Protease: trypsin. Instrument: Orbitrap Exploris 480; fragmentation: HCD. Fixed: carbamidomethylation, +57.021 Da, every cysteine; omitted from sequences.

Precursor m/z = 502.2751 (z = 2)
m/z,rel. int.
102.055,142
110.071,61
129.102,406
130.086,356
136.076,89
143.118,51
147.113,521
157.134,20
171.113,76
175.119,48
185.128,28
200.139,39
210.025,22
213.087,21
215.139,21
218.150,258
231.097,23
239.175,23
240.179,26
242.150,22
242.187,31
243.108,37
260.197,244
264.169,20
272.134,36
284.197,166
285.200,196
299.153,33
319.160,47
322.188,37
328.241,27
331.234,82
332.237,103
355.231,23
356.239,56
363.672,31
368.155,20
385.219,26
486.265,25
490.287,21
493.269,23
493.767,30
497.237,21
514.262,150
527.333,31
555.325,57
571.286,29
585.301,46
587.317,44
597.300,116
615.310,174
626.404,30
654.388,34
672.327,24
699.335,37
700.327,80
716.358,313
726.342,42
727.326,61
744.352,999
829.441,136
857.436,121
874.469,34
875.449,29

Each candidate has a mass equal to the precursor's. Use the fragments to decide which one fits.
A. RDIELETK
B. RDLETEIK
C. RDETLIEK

RDLETEIK, labeled B. Series b and y, matched ions: 6 for A, 9 for B and 4 for C.

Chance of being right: 99%
Ion assignments:
b6	744.352
y1	147.113
y1-H2O	129.102
y1-NH3	130.086
a6	716.358
y2	260.197
b5	615.310
b4	514.262
immonium E	102.055
a7	829.441
b7	857.436
b5-H2O	597.300
b6-NH3	727.326
a5	587.317
b6-H2O	726.342
b2	272.134
b5-H2O²⁺	299.153
b6-H2O²⁺	363.672
y2-H2O	242.187
b3	385.219
a4	486.265
precursor-H2O²⁺	493.269
internal ET	231.097
y4	490.287
b4-NH3	497.237
internal ET-H2O	213.087